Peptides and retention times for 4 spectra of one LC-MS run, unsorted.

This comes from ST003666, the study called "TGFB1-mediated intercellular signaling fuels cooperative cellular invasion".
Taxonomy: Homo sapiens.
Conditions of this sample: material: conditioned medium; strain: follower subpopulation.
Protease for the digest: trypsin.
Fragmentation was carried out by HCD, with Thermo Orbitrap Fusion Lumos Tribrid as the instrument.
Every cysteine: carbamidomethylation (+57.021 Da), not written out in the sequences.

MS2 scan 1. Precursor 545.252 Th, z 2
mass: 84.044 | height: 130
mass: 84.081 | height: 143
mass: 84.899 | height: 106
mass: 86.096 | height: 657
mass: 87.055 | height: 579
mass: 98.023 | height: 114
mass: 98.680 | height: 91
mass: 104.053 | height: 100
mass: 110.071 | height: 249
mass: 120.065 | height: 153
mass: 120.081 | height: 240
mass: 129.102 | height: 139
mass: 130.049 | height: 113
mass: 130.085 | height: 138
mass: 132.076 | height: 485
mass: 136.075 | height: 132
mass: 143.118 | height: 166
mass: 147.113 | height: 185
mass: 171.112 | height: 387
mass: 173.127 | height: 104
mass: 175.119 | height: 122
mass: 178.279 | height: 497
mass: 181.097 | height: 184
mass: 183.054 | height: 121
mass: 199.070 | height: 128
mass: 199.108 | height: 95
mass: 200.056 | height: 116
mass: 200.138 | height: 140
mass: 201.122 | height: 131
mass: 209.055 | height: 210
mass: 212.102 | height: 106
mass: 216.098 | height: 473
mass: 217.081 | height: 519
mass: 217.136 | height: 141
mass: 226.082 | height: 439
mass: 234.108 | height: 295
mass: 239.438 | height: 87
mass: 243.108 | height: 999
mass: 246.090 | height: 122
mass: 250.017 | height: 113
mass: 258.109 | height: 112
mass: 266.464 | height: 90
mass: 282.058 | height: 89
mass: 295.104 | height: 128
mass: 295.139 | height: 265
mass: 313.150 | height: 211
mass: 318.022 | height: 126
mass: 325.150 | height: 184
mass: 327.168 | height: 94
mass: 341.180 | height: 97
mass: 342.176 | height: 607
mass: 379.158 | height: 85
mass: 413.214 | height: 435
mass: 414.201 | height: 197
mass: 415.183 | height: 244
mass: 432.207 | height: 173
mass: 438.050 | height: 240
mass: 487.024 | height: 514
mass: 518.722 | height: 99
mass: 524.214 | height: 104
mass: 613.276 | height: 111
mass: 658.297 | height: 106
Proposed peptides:
* NQVAMNPTNT (prob. 99%)
Fragment ions: 120.065 y1; 234.108 y2; 432.207 y4; 243.108 b2; 342.176 b3; 413.214 b4; 658.297 b6; 216.098 y2-H2O; 217.081 y2-NH3; 414.201 y4-H2O; 415.183 y4-NH3; 226.082 b2-NH3; 325.150 b3-NH3; 87.055 a1; 295.139 internal-NPT-H2O; 313.150 internal-NPT; 84.044 immonium Q-NH3; 104.053 immonium M
Retention time: 11.2 min

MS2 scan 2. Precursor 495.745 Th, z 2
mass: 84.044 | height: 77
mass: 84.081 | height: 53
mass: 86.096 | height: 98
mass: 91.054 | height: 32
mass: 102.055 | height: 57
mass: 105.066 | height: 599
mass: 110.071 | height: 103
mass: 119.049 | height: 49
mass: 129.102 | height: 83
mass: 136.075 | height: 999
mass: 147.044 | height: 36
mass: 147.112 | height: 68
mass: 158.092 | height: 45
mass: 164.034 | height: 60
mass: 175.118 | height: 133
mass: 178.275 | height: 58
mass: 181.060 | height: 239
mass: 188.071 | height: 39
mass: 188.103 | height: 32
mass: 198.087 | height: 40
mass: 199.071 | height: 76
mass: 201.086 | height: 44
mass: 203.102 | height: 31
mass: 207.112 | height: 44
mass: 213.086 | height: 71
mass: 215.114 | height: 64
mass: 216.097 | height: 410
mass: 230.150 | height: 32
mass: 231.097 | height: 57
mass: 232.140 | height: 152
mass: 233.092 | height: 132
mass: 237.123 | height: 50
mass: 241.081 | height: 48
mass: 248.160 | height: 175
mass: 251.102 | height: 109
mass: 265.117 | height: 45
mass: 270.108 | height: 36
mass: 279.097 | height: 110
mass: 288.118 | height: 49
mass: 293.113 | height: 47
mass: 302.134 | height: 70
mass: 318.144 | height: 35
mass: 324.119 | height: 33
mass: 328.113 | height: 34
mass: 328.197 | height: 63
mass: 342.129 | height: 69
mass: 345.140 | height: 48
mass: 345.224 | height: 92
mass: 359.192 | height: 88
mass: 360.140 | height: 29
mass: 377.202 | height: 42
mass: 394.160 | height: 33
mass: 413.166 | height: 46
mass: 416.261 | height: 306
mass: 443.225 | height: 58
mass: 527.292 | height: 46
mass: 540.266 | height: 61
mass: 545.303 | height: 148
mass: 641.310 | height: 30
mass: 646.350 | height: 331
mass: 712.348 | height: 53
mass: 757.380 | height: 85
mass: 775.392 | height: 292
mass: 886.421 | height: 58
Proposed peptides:
* SQETEALGR (prob. 99%)
Fragment ions: 175.118 y1; 232.140 y2; 345.224 y3; 416.261 y4; 545.303 y5; 646.350 y6; 775.392 y7; 216.097 b2; 345.140 b3; 158.092 y1-NH3; 215.114 y2-NH3; 328.197 y3-NH3; 527.292 y5-H2O; 757.380 y7-H2O; 886.421 y8-NH3; 443.225 y8-H2O++; 198.087 b2-H2O; 199.071 b2-NH3; 328.113 b3-NH3; 188.103 a2; 302.134 internal-TEA; 342.129 internal-ETE-H2O; 360.140 internal-ETE; 84.044 immonium E-H2O; 86.096 immonium L/I; 102.055 immonium E
Retention time: 4.5 min

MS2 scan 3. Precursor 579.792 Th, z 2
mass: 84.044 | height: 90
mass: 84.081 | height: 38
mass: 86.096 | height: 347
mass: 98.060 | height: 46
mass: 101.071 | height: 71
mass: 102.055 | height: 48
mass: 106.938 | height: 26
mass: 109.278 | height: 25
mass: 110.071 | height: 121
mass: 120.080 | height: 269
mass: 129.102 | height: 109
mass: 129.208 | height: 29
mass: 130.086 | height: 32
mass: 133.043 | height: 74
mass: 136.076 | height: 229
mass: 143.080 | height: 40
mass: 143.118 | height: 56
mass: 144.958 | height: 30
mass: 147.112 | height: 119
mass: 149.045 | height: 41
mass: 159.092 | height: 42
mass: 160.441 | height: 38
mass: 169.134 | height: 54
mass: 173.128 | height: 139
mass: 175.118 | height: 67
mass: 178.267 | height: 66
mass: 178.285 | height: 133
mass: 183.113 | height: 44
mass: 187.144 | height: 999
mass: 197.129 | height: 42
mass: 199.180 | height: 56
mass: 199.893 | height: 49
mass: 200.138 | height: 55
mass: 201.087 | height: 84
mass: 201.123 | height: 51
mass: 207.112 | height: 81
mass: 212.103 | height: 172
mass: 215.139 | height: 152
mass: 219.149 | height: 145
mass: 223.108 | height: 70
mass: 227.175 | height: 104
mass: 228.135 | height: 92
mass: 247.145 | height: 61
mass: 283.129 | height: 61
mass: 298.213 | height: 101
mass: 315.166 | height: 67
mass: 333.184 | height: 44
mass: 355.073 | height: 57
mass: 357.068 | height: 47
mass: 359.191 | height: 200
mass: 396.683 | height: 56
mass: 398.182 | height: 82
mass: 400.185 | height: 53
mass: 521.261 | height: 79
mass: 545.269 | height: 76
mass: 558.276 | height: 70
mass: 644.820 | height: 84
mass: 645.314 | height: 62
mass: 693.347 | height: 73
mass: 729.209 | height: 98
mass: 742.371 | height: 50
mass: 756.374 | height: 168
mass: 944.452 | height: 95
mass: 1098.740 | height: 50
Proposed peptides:
* TITSPNWPDK (prob. 99%)
Fragment ions: 147.112 y1; 359.191 y3; 545.269 y4; 756.374 y6; 944.452 y8; 215.139 b2; 129.102 y1-H2O; 130.086 y1-NH3; 197.129 b2-H2O; 187.144 a2; 398.182 internal-PNW; 400.185 internal-TSPN; 84.081 immonium K-NH3; 86.096 immonium L/I; 159.092 immonium W
Retention time: 17.8 min

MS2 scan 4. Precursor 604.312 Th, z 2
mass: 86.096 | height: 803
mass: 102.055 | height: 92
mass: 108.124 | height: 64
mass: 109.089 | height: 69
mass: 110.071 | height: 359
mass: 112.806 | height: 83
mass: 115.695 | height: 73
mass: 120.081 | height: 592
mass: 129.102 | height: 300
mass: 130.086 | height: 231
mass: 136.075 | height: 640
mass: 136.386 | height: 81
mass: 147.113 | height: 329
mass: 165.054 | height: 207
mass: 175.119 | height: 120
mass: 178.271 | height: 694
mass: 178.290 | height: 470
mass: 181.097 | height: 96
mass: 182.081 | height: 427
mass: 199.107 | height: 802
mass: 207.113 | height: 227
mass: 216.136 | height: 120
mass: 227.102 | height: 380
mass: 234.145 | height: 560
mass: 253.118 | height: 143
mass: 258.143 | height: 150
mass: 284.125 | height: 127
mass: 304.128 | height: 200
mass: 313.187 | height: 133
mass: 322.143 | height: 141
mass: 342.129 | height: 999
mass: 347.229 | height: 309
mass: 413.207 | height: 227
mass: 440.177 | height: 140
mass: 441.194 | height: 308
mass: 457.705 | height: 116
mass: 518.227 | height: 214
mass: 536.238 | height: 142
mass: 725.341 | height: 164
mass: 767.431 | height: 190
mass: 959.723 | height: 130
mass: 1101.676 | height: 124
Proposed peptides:
* PEDVYSAVLSK (prob. 99%)
Fragment ions: 147.113 y1; 234.145 y2; 347.229 y3; 767.431 y7; 227.102 b2; 342.129 b3; 441.194 b4; 129.102 y1-H2O; 130.086 y1-NH3; 216.136 y2-H2O; 199.107 a2; 258.143 internal-SAV; 86.096 immonium L/I; 102.055 immonium E; 136.075 immonium Y
Retention time: 44.7 min